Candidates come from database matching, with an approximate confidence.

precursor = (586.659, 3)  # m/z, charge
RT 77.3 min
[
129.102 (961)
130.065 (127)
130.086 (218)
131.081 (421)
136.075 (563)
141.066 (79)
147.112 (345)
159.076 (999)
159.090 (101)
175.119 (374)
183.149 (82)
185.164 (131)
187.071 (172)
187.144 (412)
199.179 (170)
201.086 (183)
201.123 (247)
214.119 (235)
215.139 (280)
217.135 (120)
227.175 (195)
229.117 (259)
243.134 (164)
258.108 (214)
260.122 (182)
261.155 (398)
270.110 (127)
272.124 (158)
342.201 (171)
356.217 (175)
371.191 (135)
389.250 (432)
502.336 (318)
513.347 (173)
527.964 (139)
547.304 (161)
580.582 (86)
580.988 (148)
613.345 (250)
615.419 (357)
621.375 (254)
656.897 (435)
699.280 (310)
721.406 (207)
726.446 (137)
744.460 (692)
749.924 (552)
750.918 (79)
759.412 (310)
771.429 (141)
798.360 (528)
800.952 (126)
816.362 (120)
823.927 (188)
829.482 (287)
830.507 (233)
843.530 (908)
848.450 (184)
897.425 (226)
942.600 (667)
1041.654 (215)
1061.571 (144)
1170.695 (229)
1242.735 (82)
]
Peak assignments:
* 147.11 = y1 +K
* 261.16 = y2 +N
* 131.08 = y2++
* 389.25 = y3 +K
* 502.34 = y4 +I
* 615.42 = y5 +L
* 744.46 = y6 +E
* 843.53 = y7 +V
* 942.60 = y8 +V
* 1041.65 = y9 +V
* 1170.70 = y10 +E
* 621.38 = y11++ +A
* 656.90 = y12++ +A
* 721.41 = y13++ +E
* 749.92 = y14++ +G
* 159.08 = b2 +TG
* 260.12 = b3 +T
* 816.36 = b9
* 129.10 = y1-H2O
* 130.09 = y1-NH3
* 726.45 = y6-H2O
* 141.07 = b2-H2O
* 798.36 = b9-H2O
* 897.43 = b10-H2O
* 580.99 = p-NH3+++
* 187.07 = GE internal
* 199.18 = LI-CO internal
* 201.09 = EA internal
* 201.12 = EV-CO internal
* 215.14 = EL-CO internal
* 227.18 = LI internal
* 229.12 = EV internal
* 243.13 = EL internal
* 258.11 = GEA internal
* 272.12 = EAA internal
* 342.20 = VEL internal
* 356.22 = ELI internal
* 371.19 = AAEV internal
Putative peptide: TGTGEAAEVVVELIKNK
Confidence in the match: firm, 99%
Formula: C76H132N20O27 | Calculated mass: 1756.9571 Da | From protein: Apolipophorins (100120378, A0A7M7G5E8) | Residues: 363-379 | Taxon: Nasonia vitripennis | Precursor neutral mass: 1756.955 Da

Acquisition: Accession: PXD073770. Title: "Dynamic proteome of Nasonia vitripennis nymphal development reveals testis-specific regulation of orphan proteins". The analysed material came from Nasonia vitripennis. Proteolysis was carried out with trypsin. Mass spectrometer used: Q Exactive HF.